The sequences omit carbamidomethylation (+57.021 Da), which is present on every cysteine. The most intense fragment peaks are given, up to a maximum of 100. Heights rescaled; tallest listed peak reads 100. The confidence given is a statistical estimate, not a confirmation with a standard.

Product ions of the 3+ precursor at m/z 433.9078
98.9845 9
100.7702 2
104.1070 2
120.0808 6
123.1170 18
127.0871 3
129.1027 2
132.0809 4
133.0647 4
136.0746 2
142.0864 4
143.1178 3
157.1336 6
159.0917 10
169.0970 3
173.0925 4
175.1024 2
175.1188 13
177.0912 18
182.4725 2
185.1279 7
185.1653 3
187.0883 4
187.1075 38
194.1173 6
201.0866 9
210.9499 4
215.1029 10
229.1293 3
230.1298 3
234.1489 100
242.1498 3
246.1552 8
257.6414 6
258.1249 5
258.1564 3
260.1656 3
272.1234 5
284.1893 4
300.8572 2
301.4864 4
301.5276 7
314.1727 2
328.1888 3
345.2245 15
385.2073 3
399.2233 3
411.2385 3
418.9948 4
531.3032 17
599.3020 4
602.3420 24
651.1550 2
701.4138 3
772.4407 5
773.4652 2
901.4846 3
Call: DVLAEAVAWVAR
Probability correct: 99%
Also possible: none found
Mods: none | Molecular formula: C59H94N16O17 | Calculated monoisotopic mass: 1298.6983 Da | Error: +2.5 ppm | Species: Streptomyces peucetius
Explained peaks:
- 159.09: imm(W)
- 175.12: y1
- 187.11: a2
- 215.10: b2
- 229.13: y2-NH3
- 242.15: AVA internal
- 246.16: y2
- 257.64: y4-NH3++
- 272.12: AEA internal
- 314.17: LAE internal
- 328.19: b3
- 345.22: y3
- 385.21: LAEA internal
- 399.22: b4
- 531.30: y4
- 599.30: b6
- 602.34: y5
- 701.41: y6
- 772.44: y7
- 901.48: y8

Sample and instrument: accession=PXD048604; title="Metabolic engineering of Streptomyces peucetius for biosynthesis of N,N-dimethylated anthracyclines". The sample derives from Streptomyces peucetius subsp. caesius. The peptides result from digestion with trypsin. Spectra were acquired by HCD fragmentation; the instrument was Q Exactive HF.